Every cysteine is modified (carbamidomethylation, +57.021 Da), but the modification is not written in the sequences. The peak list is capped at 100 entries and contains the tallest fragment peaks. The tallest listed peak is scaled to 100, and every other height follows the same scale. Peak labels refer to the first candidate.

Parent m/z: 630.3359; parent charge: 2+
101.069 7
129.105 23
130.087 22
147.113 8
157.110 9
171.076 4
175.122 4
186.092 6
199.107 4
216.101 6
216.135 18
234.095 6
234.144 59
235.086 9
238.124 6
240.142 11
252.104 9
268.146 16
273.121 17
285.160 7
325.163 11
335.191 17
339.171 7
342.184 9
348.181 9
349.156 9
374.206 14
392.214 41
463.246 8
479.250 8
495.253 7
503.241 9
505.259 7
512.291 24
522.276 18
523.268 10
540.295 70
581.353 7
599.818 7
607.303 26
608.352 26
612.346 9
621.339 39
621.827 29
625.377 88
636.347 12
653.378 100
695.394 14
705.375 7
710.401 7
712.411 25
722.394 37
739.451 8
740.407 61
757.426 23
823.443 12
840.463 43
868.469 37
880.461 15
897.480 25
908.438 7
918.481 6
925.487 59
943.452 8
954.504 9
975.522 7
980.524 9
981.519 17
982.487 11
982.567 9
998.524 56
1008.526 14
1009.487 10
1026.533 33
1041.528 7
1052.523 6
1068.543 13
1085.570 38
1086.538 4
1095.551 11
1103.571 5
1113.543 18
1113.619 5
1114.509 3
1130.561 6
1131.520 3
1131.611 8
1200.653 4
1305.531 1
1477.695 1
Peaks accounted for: y1 +K = 147.11 | y2 +S = 234.14 | y3 +T = 335.19 | y4 +G = 392.21 | y6 +SQ = 607.30 | y9 +PTI = 918.48 | y10 +G = 975.52 | y11 +Q = 1103.57 | b3 +RQG = 342.18 | b5 +PT = 540.30 | b6 +I = 653.38 | b7 +S = 740.41 | b8 +Q = 868.47 | b9 +G = 925.49 | b9++ = 463.25 | b10 +T = 1026.53 | y1-NH3 = 130.09 | y2-H2O = 216.14 | y4-H2O = 374.21 | y5-NH3 = 503.24 | y10-H2O++ = 479.25 | y11-H2O = 1085.57 | y11-NH3 = 1086.54 | b3-NH3 = 325.16 | b5-H2O = 522.28 | b5-NH3 = 523.27 | b6-NH3 = 636.35 | b7-H2O = 722.39 | b10-H2O = 1008.53 | b10-NH3 = 1009.49 | b10-NH3++ = 505.26 | b11-H2O = 1095.55 | a5 = 512.29 | a6 = 625.38 | a7 = 712.41 | precursor-H2O++ = 621.34 | precursor-NH3++ = 621.83 | internal PT = 199.11 | internal SQG = 273.12
Proposed sequence: RQGPTISQGTSK
Estimated confidence: 99%
Molecular formula: C51H90N18O19
Error: -4.5 ppm
Intensity explained: 64%
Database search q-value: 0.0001
Species: Oryctolagus cuniculus

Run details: The biological source of the sample is Oryctolagus cuniculus. The study asks whether 18 generations of selection for daily weight gain in a paternal rabbit line changed semen traits, the seminal plasma and sperm proteome, and fertility, by comparing two groups re-derived from vitrified embryos. These runs form a spectral library: a pool of seminal plasma from both groups, split into gel slices and run in data-dependent mode to support later SWATH quantification. Pooled seminal plasma was resolved by 1D SDS-PAGE into 5 slices, in-gel trypsin digested, and analysed by nano-LC (C18, 30 min gradient) on a TripleTOF 5600 in data-dependent acquisition for a spectral library. The digest was prepared with trypsin. Acquisition was done on TripleTOF 5600.